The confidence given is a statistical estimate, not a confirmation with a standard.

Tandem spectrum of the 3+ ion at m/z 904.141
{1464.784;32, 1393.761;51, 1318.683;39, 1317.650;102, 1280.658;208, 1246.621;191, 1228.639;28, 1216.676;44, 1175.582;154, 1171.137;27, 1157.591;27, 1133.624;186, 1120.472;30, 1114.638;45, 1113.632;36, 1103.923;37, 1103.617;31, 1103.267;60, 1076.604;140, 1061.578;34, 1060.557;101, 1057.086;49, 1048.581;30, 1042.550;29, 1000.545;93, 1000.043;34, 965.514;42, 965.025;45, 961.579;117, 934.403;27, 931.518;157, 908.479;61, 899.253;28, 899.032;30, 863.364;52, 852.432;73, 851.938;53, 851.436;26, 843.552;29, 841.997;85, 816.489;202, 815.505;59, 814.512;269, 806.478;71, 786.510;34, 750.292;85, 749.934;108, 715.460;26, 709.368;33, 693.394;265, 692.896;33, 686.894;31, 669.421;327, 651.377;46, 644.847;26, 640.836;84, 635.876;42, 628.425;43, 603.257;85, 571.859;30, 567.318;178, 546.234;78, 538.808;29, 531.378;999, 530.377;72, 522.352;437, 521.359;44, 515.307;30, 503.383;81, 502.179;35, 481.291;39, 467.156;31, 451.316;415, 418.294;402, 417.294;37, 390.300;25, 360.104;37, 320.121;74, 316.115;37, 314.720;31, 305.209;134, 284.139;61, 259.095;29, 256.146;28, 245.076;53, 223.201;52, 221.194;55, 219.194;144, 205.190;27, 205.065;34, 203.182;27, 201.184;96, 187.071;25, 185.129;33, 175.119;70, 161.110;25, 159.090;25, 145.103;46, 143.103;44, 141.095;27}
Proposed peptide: [iTRAQ8plex]-LLPWFDGM[Oxidation]LAADEDFFAK[iTRAQ8plex]
ID confidence: 0.99
Backbone bonds with an ion: 17 of 17
Protein's organism: Phaeodactylum tricornutum
Identified fragments:
451.316 → y1
522.352 → y2
669.421 → y3
816.489 → y4
931.518 → y5
1060.557 → y6
1175.582 → y7
1246.621 → y8
1317.650 → y9
418.294 → b1
531.378 → b2
628.425 → b3
814.512 → b4
961.579 → b5
1076.604 → b6
1133.624 → b7
1280.658 → b8
1464.784 → b10
1042.550 → y6-H2O
390.300 → a1
503.383 → a2
786.510 → a4
185.129 → int(LA)
187.071 → int(AD)
205.065 → int(GM[Oxidation])
245.076 → int(DE)
284.139 → int(PW)
316.115 → int(ADE)
320.121 → int(FDG)
360.104 → int(DED)
467.156 → int(FDGM[Oxidation])
546.234 → int(PWFD)
603.257 → int(PWFDG)
750.292 → int(PWFDGM[Oxidation])
159.090 → W immonium
305.209 → tag ion

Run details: organism=Phaeodactylum tricornutum. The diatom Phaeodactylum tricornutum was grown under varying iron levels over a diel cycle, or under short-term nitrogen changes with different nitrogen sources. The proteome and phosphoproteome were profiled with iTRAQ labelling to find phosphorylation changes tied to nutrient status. Experimental condition: material: cells. Cleavage enzyme: trypsin. Source instrument: LTQ Orbitrap Velos.